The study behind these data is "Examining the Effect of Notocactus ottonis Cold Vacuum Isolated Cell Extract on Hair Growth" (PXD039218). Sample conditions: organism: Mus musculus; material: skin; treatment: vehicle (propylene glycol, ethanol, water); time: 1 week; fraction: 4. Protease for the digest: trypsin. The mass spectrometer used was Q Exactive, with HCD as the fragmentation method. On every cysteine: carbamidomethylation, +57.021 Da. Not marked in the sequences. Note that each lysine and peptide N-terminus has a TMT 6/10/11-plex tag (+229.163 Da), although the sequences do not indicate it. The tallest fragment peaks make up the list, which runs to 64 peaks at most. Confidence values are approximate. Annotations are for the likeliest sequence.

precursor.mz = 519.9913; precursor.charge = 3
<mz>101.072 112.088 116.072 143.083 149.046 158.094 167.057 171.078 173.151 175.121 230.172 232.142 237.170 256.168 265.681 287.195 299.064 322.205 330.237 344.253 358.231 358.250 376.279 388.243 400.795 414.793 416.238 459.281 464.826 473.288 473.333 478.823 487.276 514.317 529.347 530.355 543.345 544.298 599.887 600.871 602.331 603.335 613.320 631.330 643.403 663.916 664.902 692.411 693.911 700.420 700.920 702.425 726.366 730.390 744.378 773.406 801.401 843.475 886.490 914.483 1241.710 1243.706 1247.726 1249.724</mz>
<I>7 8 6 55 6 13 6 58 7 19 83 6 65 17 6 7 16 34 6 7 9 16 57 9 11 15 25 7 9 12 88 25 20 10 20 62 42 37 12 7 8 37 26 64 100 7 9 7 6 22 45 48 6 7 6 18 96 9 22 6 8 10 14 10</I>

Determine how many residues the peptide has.
A total of 9 residues.

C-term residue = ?
That is arginine (R).

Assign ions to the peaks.
101.07  Imm-Q
112.09  Imm-R-NH3
158.09  y_1-NH3
175.12  y_1
230.17  cleaved tag
232.14  y_2
330.24  a_1
358.23  b_1
358.25  b_2^2
414.79  b_3^2
473.29  y_4
478.82  b_4^2
514.32  precursor-NH3^3
543.35  b_5^2
599.89  b_6^2
600.87  y_8^2
602.33  y_5
663.92  b_7^2
730.39  y_6
843.48  y_7

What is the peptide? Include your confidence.
QKLQELQGR
How sure: firm, 99%

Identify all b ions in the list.
b1, b2, b3, b4, b5, b6 and b7.